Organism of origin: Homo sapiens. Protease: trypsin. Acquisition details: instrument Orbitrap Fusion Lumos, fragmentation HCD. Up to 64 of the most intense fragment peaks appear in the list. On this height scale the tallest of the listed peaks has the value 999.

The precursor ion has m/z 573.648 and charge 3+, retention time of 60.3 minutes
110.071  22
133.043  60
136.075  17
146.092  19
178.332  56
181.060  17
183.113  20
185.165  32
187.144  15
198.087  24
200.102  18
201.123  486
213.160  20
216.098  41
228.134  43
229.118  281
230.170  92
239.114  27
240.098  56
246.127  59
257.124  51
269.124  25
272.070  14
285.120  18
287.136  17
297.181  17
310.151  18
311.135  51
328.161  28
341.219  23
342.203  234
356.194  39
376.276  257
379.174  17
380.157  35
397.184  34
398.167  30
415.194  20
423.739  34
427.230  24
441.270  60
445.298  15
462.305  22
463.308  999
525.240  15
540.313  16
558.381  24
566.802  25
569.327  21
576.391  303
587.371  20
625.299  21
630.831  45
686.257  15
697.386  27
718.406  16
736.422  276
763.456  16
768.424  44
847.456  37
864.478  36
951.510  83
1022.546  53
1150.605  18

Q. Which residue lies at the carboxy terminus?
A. That is lysine (K).

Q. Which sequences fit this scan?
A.
* DLLVQQASQC[+57.0215]LSK[+229.1629] (0.99)

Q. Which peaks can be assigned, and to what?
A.
imm(C(cam)) 133.043
int. LV-28 185.165
int. SQ-18 198.087
int. QA 200.102
a2 201.123
int. LV 213.160
int. SQ 216.098
int. VQ 228.134
b2 229.118
cleaved tag 230.170
int. QQ 257.124
int. QAS-18 269.124
int. QAS 287.136
int. QQA 328.161
int. LVQ 341.219
b3 342.203
int. VQQ 356.194
y1 376.276
int. QQAS 415.194
y5-18^2 423.739
int. VQQA 427.230
b4 441.270
y2-18 445.298
y2 463.308
y3-18 558.381
y8-18^2 566.802
b5 569.327
y3 576.391
y9-18^2 630.831
b6 697.386
y4-18 718.406
y4 736.422
b7 768.424
y5-17 847.456
y5 864.478
y6 951.510
y7 1022.546
y8 1150.605

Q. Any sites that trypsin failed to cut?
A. It has none.

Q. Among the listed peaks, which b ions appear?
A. b2, b3, b4, b5, b6 and b7.